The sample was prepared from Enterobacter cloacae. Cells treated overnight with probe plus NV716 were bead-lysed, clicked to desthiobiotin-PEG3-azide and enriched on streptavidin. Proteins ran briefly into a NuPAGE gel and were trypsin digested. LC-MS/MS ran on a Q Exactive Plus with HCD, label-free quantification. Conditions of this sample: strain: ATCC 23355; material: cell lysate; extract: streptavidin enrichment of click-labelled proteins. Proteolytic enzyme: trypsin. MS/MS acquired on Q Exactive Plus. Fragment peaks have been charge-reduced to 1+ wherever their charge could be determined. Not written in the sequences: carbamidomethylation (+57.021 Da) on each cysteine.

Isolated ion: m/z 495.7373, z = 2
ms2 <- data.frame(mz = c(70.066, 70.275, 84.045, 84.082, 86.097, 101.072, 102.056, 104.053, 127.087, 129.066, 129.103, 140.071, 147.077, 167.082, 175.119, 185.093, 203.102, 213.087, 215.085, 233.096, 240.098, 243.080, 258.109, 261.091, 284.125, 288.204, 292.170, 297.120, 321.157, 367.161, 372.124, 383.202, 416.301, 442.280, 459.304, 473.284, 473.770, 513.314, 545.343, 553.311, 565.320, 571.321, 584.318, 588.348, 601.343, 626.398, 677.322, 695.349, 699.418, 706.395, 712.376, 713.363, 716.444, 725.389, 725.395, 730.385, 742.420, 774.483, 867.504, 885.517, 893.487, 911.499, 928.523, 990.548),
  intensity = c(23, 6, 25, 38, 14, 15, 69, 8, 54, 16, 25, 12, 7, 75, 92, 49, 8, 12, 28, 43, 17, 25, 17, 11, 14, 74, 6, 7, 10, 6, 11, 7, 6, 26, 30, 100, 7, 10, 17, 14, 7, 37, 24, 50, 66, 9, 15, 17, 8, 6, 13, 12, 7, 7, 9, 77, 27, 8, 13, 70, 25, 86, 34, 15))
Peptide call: EMEQGQIR (99%)
PTMs: none | Calculated monoisotopic mass: 989.4600 Da | Share of listed intensity explained: 40% | Cleavages seen: 5 of 7 | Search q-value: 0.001 | Order taken from the database: E1-M2, G5-Q6
Labelled peaks:
84.045 immonium E-H2O
86.097 immonium L/I
101.072 immonium Q
102.056 a1
104.053 immonium M
175.119 y1
233.096 a2
243.080 b2-H2O
261.091 b2
288.204 y2
372.124 b3-H2O
473.284 y4
584.318 y5-NH3
601.343 y5
712.376 y6-H2O
713.363 y6-NH3
730.385 y6